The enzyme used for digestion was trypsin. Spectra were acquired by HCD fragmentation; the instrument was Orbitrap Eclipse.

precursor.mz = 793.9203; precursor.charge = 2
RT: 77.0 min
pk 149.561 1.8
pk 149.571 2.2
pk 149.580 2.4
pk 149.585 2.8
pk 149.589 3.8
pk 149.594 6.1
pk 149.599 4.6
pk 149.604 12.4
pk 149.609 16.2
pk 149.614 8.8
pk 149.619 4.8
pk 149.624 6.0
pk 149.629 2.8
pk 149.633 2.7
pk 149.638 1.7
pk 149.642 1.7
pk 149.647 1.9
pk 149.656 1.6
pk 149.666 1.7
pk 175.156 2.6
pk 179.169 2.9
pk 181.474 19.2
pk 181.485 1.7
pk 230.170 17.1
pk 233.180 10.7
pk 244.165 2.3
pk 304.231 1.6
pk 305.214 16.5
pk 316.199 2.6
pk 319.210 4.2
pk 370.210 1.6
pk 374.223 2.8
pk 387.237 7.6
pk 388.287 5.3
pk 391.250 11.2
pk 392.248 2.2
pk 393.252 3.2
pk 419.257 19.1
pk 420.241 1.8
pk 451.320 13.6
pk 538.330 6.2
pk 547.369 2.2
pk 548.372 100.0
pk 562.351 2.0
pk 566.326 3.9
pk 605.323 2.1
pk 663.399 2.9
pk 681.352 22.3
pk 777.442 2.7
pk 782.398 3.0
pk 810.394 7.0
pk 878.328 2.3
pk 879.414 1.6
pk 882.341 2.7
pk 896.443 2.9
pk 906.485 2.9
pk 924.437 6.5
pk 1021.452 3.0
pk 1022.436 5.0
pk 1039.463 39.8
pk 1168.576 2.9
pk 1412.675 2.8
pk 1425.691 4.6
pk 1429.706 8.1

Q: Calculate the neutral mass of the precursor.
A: The value is 1585.826 Da, the product of (m/z − 1.00728) and 2.

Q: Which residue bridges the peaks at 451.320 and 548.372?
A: The separation is 97.052, consistent with proline (P) at residue mass 97.053.

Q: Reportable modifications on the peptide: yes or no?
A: Yes. On the peptide: a TMTpro tag on the N-terminus and a TMTpro tag on K8.

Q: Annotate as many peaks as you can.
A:
| m/z | ion |
|---|---|
| 305.214 | tag ion |
| 419.257 | b(1) |
| 451.320 | y(1) |
| 538.330 | a(2) |
| 548.372 | y(2) |
| 566.326 | b(2) |
| 663.399 | y(3) |
| 681.352 | b(3) |
| 777.442 | y(4) |
| 782.398 | a(4) |
| 810.394 | b(4) |
| 896.443 | a(5) |
| 906.485 | y(5) |
| 924.437 | b(5) |
| 1021.452 | b(6)-H2O |
| 1022.436 | b(6)-NH3 |
| 1039.463 | b(6) |
| 1168.576 | y(7) |

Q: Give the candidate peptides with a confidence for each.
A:
* (+304.21)-NFDENDPK(+304.21)	0.99

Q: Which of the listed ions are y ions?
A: y1, y2, y3, y4, y5 and y7.